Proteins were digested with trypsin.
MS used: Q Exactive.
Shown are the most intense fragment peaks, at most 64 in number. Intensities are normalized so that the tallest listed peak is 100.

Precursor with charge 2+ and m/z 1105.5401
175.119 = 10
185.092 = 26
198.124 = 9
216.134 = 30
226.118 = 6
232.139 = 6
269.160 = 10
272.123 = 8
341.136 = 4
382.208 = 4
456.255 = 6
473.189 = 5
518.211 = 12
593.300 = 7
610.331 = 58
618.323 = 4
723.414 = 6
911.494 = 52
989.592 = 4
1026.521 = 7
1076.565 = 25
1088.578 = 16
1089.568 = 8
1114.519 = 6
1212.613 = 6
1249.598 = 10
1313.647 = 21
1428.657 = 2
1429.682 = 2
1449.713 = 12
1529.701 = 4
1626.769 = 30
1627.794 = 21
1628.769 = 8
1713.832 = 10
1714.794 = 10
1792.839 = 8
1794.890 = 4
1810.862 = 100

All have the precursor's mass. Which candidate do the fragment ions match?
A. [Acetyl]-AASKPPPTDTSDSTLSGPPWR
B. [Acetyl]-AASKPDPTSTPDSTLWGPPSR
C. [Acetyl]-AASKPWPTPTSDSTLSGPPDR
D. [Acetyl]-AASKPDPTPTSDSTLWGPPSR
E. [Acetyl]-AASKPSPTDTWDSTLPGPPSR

E: [Acetyl]-AASKPSPTDTWDSTLPGPPSR.

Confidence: 99%
Annotation: 175.119 = y1, 456.255 = y4, 610.331 = y6, 723.414 = y7, 911.494 = y9, 1026.521 = y10, 1313.647 = y12, 1626.769 = y15, 1810.862 = y17, 185.092 = b2, 272.123 = b3, 593.300 = y6-NH3, 1792.839 = y17-H2O, 382.208 = b4-H2O, 198.124 = internal SK-H2O, 216.134 = internal SK